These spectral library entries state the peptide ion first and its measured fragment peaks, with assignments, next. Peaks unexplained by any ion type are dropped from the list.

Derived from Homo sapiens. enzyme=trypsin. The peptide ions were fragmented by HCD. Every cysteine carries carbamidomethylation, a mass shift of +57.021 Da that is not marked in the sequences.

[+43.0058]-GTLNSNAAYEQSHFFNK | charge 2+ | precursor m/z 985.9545
202.083/62 b2
215.138/9 int(TL)
228.134/8 int(LN)
261.154/37 y2
287.170/9 a3
297.155/55 b3-18
315.166/60 b3
408.224/43 y3
411.196/16 b4-18
429.208/18 b4
516.243/15 b5
555.291/31 y4
683.306/10 b7-18
684.286/26 b7-17
692.349/33 y5
701.320/75 b7
771.850/29 y13(2+)
779.378/45 y6
890.411/17 y7-17
907.437/39 y7
976.939/12 p-18(2+)
977.442/38 p-17(2+)
1036.484/44 y8
1199.545/94 y9
1270.577/100 y10
1341.630/52 y11
1455.665/49 y12
1542.698/51 y13
1656.754/50 y14
Match confidence: 0.99

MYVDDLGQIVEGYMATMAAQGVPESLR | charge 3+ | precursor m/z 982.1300
136.076/18 Y immonium
175.119/10 y1
186.087/3 int(GQ)
200.103/2 int(AQ)
201.124/3 int(SL)
213.160/2 int(IV)
229.117/7 int(DL)
267.117/27 a2
295.111/23 b2
299.171/6 int(LGQ)
330.127/6 int(VDD)
375.234/10 y3
394.177/3 b3
398.240/2 int(GQIV)
584.308/3 y5-17
601.331/100 y5
624.235/6 b5
700.401/7 y6
737.321/2 b6
757.421/36 y7
832.890/2 y16-17(2+)
868.458/2 y8-17
885.481/22 y8
922.393/3 b8
946.961/2 y18-17(2+)
956.515/22 y9
1017.485/2 b9-18
1027.551/24 y10
1035.479/6 b9
1158.599/6 y11
1312.686/12 y13-18
1313.667/9 y13-17
1330.674/5 y13
1443.702/8 y14-18
1663.796/7 y16-18
1664.765/3 y16-17
Match confidence: 0.90